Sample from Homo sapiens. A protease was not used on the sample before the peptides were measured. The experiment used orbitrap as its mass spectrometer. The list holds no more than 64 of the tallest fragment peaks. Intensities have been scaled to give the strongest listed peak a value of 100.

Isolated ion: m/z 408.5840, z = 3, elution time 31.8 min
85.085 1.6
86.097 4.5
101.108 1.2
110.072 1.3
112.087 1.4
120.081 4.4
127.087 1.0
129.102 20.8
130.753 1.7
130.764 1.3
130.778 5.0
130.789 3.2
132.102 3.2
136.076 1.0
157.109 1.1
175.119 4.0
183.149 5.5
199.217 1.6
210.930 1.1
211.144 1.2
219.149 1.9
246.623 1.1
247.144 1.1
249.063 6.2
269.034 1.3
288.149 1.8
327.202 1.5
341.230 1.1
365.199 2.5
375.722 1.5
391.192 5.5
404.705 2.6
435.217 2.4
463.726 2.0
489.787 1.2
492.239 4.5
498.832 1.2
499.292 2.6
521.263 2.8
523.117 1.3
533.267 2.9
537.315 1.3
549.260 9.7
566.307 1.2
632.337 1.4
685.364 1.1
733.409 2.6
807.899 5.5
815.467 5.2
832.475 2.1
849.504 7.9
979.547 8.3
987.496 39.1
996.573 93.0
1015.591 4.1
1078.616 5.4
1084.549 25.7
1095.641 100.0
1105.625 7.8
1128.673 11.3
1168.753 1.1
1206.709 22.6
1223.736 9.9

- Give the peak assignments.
  175.119 [y1 +R], 537.315 [y4 +FKS], 375.722 [y6++ +GR], 849.504 [y7 +V], 996.573 [y8 +F], 1095.641 [y9 +V], 157.109 [y1-H2O], 733.409 [y6-NH3], 832.475 [y7-NH3], 979.547 [y8-NH3], 489.787 [y8-H2O++], 1078.616 [y9-NH3], 211.144 [b2-NH3], 101.108 [a1], 1223.736 [parent], 219.149 [VF-CO internal], 247.144 [VF internal], 112.087 [R-NH3 immonium], 120.081 [F immonium]

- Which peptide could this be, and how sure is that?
  #1 KVFVGRFKSR	99%

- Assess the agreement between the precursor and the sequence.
  Taking 408.5839 as the calculated m/z, the error equals +0.3 ppm.

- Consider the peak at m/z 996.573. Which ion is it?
  Identity of m/z 996.573: y8 - the last 8 residues (FVGRFKSR), charge 1+.